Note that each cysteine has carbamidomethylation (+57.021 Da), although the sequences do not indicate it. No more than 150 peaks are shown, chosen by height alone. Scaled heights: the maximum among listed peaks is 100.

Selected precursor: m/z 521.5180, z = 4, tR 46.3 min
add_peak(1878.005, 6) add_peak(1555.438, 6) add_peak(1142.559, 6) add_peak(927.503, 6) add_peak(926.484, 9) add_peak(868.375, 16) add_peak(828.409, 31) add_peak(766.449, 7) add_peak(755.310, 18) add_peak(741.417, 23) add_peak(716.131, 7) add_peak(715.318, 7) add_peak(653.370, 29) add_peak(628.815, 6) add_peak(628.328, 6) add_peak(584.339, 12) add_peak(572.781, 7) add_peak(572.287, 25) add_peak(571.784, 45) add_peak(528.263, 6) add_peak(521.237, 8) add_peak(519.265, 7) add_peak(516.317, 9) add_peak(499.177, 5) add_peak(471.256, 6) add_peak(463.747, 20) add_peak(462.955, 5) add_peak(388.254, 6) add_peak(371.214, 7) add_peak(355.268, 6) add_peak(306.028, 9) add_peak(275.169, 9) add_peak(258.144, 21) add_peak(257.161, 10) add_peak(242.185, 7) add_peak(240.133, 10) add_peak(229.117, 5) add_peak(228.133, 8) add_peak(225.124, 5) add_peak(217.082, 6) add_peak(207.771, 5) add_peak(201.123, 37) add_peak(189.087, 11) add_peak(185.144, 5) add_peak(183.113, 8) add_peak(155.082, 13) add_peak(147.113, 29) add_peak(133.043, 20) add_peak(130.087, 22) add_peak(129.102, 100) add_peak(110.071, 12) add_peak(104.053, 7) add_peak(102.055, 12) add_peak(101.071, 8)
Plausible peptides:
* IKLNDEDLSECLHQIQK, near certain, 99%
Mods: only the fixed ones | Calculated mass: 2082.0416 Da | Precursor mass error: +0.6 ppm | Backbone bonds with an ion: 13 of 16 | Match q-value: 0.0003 | Protein: Cubilin (CUBN, O60494) | Residues: 71-87 | Protein's organism: Homo sapiens | Stretches of unproven order: I1-K2, N4-D5, E6-D7
Interpreted peaks:
mz,ion
129.102,y1-H2O
571.784,y9++
201.123,int LS
828.409,b7
147.113,y1
653.370,y5
572.287,y9++ isotope
130.087,y1-NH3
258.144,y2-NH3
133.043,C(cam) immonium
463.747,y7++
110.071,H immonium
102.055,E immonium
584.339,b5
189.087,int SE-CO
257.161,y2-H2O
926.484,y7
516.317,y4
275.169,y2
101.071,Q immonium
228.133,int LN
183.113,int LS-H2O
766.449,y6
242.185,b2
519.265,y8-H2O++
471.256,int KLND
217.082,int SE
388.254,y3
528.263,y8++
355.268,b3
628.328,y10++
1142.559,y9
229.117,int DL

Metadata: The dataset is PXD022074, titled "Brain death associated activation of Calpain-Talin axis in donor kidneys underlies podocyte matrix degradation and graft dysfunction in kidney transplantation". Source species: Homo sapiens. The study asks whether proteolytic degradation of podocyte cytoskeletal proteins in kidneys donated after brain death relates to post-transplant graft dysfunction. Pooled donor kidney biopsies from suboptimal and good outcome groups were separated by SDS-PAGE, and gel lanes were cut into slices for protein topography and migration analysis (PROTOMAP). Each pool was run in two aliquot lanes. Sample conditions: run type: fraction series; material: kidney cortex biopsy, pooled; fraction: gel slice 03. Digest: trypsin. Mass spectrometer used: Q Exactive HF.